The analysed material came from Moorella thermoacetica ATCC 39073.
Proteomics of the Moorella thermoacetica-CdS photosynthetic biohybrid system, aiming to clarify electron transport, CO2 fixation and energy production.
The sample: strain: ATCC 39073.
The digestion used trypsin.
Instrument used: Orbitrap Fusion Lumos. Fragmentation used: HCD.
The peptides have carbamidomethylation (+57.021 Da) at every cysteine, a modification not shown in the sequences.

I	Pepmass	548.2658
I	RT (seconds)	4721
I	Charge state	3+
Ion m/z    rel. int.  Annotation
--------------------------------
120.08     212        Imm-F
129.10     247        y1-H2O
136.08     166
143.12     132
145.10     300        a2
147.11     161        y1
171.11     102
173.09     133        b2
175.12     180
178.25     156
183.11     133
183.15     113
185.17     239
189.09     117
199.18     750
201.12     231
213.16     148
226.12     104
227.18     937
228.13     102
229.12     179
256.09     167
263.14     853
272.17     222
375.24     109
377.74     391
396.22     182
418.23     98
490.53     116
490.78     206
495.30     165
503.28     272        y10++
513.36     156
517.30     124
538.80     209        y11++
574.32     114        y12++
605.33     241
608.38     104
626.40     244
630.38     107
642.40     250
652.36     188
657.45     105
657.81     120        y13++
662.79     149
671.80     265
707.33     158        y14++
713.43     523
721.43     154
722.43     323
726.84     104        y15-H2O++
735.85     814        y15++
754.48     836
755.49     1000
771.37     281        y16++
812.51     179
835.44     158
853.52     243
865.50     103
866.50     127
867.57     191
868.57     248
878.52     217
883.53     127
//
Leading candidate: TAGVEAALAGAGFNVEK and a potassium ion in place of a proton (+37.956 Da), position not fixed by the fragments
Assignment confidence: highly likely
Source protein: LUD domain-containing protein (Moth_2306, Q2RG46); Location: 55-71; Organism: Moorella thermoacetica